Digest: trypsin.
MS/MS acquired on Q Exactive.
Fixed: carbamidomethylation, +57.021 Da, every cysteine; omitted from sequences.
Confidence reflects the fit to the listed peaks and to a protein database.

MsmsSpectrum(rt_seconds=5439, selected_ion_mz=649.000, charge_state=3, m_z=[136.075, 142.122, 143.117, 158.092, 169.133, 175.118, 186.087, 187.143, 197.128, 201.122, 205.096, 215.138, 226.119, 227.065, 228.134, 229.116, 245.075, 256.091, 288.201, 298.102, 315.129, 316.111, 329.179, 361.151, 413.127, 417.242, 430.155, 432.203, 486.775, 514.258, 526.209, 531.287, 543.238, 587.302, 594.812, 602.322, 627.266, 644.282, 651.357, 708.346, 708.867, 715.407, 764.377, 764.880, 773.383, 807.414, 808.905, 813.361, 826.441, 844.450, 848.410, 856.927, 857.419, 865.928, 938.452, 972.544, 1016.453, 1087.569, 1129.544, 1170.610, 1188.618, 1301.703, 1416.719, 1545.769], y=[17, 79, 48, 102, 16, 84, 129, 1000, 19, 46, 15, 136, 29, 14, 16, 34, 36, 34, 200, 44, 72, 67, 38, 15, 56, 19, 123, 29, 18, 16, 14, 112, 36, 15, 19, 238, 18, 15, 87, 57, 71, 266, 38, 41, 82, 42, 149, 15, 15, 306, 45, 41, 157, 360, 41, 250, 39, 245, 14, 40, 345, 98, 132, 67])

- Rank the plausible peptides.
  TINAEDLTDKELANELR (99%)

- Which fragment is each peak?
  y1-NH3 158.092
y1 175.118
internal NA 186.087
a2 187.143
b2-H2O 197.128
internal DL-CO 201.122
b2 215.138
internal ED-H2O 227.065
internal IN 228.134
internal DL 229.116
internal ED 245.075
y2 288.201
internal AED-H2O 298.102
internal NAE 315.129
internal AED 316.111
b3 329.179
y3 417.242
internal NAED 430.155
y8(2+) 486.775
y4-NH3 514.258
y4 531.287
y10(2+) 594.812
y5 602.322
b6-NH3 627.266
b6 644.282
y11(2+) 651.357
y12(2+) 708.867
y6 715.407
y13-H2O(2+) 764.377
b14(2+) 764.880
y13(2+) 773.383
y14(2+) 808.905
y7-H2O 826.441
y7 844.450
y15-H2O(2+) 856.927
y15-NH3(2+) 857.419
y15(2+) 865.928
y8 972.544
y9 1087.569
y10-H2O 1170.610
y10 1188.618
y11 1301.703
y12 1416.719
y13 1545.769